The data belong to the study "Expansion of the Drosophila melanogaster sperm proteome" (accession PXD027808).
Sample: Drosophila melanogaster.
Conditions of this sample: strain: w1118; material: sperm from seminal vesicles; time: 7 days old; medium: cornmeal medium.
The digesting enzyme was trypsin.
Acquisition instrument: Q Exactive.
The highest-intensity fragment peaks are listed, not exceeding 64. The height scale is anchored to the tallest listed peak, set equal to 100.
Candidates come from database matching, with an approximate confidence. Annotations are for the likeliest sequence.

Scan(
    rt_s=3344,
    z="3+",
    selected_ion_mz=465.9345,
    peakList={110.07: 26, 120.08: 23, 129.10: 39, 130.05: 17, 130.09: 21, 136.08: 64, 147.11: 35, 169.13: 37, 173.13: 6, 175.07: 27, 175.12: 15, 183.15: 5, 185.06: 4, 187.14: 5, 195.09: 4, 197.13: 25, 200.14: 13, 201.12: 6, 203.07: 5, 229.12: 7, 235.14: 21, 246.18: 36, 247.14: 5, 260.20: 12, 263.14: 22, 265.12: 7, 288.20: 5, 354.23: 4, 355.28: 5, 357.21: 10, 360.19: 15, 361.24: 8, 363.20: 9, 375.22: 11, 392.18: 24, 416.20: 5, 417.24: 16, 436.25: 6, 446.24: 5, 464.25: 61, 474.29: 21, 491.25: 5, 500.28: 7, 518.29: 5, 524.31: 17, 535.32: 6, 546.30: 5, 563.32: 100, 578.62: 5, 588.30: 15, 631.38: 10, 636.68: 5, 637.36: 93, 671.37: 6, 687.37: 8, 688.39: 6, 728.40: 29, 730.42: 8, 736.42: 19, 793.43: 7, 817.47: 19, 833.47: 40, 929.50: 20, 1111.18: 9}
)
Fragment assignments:
mz,ion
147.11,y1+ +K
246.18,y2+ +V
375.22,y3+ +E
474.29,y4+ +V
637.36,y5+ +Y
736.42,y6+ +V
833.47,y7+ +P
417.24,y7++
200.14,b2+ +KA
464.25,b4+ +TY
563.32,b5+ +V
129.10,y1-H2O+
130.09,y1-NH3+
357.21,y3-H2O+
446.24,b4-H2O+
436.25,a4+
535.32,a5+
169.13,int VP-CO
197.13,int VP
201.12,int VE-CO
229.12,int VE
235.14,int YV-CO
263.14,int YV
265.12,int TY
360.19,int YVP
392.18,int YVE
491.25,int VYVE
588.30,int PVYVE
687.37,int PVYVEV
136.08,immonium Y
First choice: KATYVPVYVEVK
Match confidence: 99%
Formula: C67H106N14O18
Mass error: +0.5 ppm
Matched intensity: 69%
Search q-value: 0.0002
Residues the ladder does not order: K1-A2, T3-Y4